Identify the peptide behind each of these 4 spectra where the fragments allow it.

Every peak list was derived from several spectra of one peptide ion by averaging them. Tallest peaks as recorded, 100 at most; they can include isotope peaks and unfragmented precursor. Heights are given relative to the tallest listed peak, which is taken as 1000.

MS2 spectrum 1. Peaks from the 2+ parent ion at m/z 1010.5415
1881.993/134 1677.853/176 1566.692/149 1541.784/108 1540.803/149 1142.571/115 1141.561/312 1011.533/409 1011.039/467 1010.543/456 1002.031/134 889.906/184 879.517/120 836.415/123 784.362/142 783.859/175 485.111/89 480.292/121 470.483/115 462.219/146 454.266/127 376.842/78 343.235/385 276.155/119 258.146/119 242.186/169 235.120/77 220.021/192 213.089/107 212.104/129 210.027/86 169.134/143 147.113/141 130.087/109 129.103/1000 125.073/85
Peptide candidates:
1. RNMINVALNN(deam)GTLQHPVK - 0.60
Labelled peaks:
y1-H2O 129.10
y1-NH3 130.09
y1 147.11
y3 343.24
y4 480.29
y8 879.52
p-NH3²⁺ 1002.03
p²⁺ 1010.54
p²⁺+i 1011.04
p²⁺+2i 1011.53
b10 1141.56
b10+i 1142.57
b14 1540.80
b14+i 1541.78
b15 1677.85

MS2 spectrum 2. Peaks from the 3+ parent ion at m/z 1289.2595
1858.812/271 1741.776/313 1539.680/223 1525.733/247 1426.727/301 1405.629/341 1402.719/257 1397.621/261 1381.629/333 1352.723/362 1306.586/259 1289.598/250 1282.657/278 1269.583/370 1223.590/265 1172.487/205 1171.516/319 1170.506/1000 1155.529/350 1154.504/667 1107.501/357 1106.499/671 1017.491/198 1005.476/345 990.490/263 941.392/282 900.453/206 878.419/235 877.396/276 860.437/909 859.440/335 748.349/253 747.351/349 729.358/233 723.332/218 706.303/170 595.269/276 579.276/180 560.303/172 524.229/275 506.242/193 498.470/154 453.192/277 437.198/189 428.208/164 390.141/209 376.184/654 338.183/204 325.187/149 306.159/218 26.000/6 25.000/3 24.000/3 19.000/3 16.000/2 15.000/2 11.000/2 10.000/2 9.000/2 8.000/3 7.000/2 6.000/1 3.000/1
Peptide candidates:
1. SGMN(deam)PFLLDSEDVFIDLLTDSGTGAVTQSMQAAM(ox)MR - 0.75
2. SGMN(deam)PFLLDSEDVFIDLLTDSGTGAVTQSMQAAMM(ox)R - 0.15
Localization is not certain.
Species: Escherichia coli
Labelled peaks, taking the likeliest candidate:
y2 306.16
internal FID 376.18
y3 453.19
y4 524.23
y5 595.27
y6-NH3 706.30
y6 723.33
y8-CH4SO 877.40
y8 941.39
y10-CH4SO 1106.50
y10-CH4SO+i 1107.50
y10 1170.51
y10+i 1171.52
y11 1269.58
y13 1397.62
y18 1858.81

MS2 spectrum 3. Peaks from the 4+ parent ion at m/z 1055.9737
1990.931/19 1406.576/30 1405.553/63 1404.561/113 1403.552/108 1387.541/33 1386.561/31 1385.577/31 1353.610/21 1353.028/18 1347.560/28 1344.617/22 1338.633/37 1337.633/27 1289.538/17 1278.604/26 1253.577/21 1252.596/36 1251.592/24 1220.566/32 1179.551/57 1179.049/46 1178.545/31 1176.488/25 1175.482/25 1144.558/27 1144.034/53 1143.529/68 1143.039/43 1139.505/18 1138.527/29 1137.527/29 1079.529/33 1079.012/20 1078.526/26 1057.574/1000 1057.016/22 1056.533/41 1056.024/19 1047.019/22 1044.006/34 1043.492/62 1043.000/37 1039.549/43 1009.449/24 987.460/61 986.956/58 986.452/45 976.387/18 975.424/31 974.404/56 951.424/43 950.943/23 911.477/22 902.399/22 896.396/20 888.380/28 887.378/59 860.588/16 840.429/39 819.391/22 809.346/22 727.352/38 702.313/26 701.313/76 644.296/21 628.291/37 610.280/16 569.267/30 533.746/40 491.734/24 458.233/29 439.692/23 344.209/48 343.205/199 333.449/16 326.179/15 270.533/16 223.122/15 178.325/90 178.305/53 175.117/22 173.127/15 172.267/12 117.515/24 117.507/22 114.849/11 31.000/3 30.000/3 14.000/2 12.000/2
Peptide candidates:
1. RFDTAAM(ox)SIGALSPEAHEALAEAM(ox)N(deam)SIGGNSNSGEGGEDPAR - 0.45
2. RFDTAAM(ox)SIGALSPEAHEALAEAM(ox)NSIGGN(deam)SNSGEGGEDPAR - 0.40
3. RFDTAAM(ox)SIGALSPEAHEALAEAM(ox)NSIGGNSN(deam)SGEGGEDPAR - 0.15
Localization is not certain.
Species: Escherichia coli
Labelled peaks, taking the likeliest candidate:
y1 175.12
y3-NH3 326.18
y3 343.21
y3+i 344.21
b8-H2O²⁺ 439.69
y4 458.23
b10²⁺ 533.75
b11²⁺ 569.27
y6 644.30
y7 701.31
y7+i 702.31
b7 809.35
y9 887.38
y9+i 888.38
b8 896.40
b26³⁺ 902.40
b18²⁺ 950.94
y39⁴⁺ 951.42
y10 974.40
b19²⁺ 986.45
b19²⁺+i 986.96
b19²⁺+2i 987.46
b9 1009.45
b20²⁺ 1043.00
b20²⁺+i 1043.49
b20²⁺+2i 1044.01
b21²⁺ 1078.53
b21²⁺+i 1079.01
b21²⁺+2i 1079.53
b11 1137.53
b11+i 1138.53
b22²⁺ 1143.04
b22²⁺+i 1143.53
b22²⁺+2i 1144.03
y12 1175.48
y12+i 1176.49
b23²⁺ 1178.55
b23²⁺+i 1179.05
b23²⁺+2i 1179.55
y13 1289.54
b13 1337.63
b13+i 1338.63
y15-H2O 1385.58
y15-NH3 1386.56
y15-NH3+i 1387.54
y15 1403.55
y15+i 1404.56
y15+2i 1405.55
y15+3i 1406.58

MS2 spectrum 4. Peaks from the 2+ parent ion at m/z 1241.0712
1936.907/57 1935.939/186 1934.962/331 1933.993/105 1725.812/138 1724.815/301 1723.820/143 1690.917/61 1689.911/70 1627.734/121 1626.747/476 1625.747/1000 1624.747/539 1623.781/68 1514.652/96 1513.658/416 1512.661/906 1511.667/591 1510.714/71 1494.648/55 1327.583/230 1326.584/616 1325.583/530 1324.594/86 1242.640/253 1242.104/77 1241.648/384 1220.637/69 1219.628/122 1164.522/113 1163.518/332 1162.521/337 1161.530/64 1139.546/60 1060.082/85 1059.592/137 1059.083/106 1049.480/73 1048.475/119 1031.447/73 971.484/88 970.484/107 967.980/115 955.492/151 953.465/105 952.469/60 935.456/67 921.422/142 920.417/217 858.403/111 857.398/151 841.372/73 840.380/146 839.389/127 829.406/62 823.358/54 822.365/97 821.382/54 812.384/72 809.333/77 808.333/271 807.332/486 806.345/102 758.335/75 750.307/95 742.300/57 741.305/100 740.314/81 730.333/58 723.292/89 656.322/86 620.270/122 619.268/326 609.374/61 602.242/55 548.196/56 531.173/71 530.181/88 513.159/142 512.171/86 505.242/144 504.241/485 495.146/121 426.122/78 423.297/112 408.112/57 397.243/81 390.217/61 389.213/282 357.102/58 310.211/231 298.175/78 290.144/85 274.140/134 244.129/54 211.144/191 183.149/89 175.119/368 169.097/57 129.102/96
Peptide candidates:
1. SNN(deam)GSSPLVLWYNQLGMN(deam)DVDR - 0.90
2. SN(deam)NGSSPLVLWYNQLGMN(deam)DVDR - 0.05
Localization is not certain.
Species: Escherichia coli
Labelled peaks, taking the likeliest candidate:
y1 175.12
internal PL-CO 183.15
internal PL 211.14
y2 290.14
internal SPL 298.18
internal PLV 310.21
b4-NH3 357.10
y3 389.21
y3+i 390.22
internal SPLV 397.24
internal PLVL 423.30
y4 504.24
y4+i 505.24
b6-H2O 530.18
b6-NH3 531.17
b6 548.20
y5-NH3 602.24
internal PLVLW 609.37
y5 619.27
y5+i 620.27
a8 730.33
b8-H2O 740.31
b8-NH3 741.31
b8-NH3+i 742.30
y6 750.31
b8 758.34
y7 807.33
y7+i 808.33
y7+2i 809.33
a9 829.41
b9-H2O 839.39
b9-NH3 840.38
b9-NH3+i 841.37
b9 857.40
b9+i 858.40
y8 920.42
y8+i 921.42
b10-H2O 952.47
b10-NH3 953.47
b10 970.48
b10+i 971.48
y9-NH3 1031.45
y9 1048.48
y9+i 1049.48
b11-NH3 1139.55
y10 1162.52
y10+i 1163.52
y10+2i 1164.52
y11 1325.58
y11+i 1326.58
y11+2i 1327.58
y12-NH3 1494.65
y12 1511.67
y12+i 1512.66
y12+2i 1513.66
y12+3i 1514.65
y13 1624.75
y13+i 1625.75
y13+2i 1626.75
y13+3i 1627.73
y14 1723.82

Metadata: The sample was obtained from Escherichia coli. Fragmentation | HCD.